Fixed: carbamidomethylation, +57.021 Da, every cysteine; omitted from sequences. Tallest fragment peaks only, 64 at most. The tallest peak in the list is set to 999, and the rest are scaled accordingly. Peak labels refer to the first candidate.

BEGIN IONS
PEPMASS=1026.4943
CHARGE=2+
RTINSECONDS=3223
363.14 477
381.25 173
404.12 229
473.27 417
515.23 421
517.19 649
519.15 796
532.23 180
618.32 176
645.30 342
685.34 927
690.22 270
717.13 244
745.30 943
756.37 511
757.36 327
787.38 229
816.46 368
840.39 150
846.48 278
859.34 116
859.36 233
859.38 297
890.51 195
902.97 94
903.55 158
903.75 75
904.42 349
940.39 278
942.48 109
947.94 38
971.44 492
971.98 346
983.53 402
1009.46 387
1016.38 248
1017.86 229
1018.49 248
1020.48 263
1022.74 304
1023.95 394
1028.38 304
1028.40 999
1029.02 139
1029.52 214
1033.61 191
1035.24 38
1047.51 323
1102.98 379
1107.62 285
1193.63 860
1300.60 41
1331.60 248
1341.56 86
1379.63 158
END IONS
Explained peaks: 515.23 [y4], 685.34 [y6 +GI], 756.37 [y7 +A], 1193.63 [y11], 404.12 [b3 +DCQ], 519.15 [b4 +D], 745.30 [b6 +LL], 859.36 [b7 +N]
Best match: DCQDLLNPNLLAGIHCAK (confidence 90%)
Mass error: -9.1 ppm
Share of listed intensity explained: 28%
Cleavages seen: 7 of 17
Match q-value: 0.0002
Measured neutral mass: 2050.974 Da

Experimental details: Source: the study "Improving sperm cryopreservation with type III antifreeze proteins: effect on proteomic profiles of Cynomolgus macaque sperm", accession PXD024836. Conditions of this sample: organism: Macaca fascicularis; material: sperm. Enzymatic digestion was performed using trypsin. Instrument = timsTOF Pro.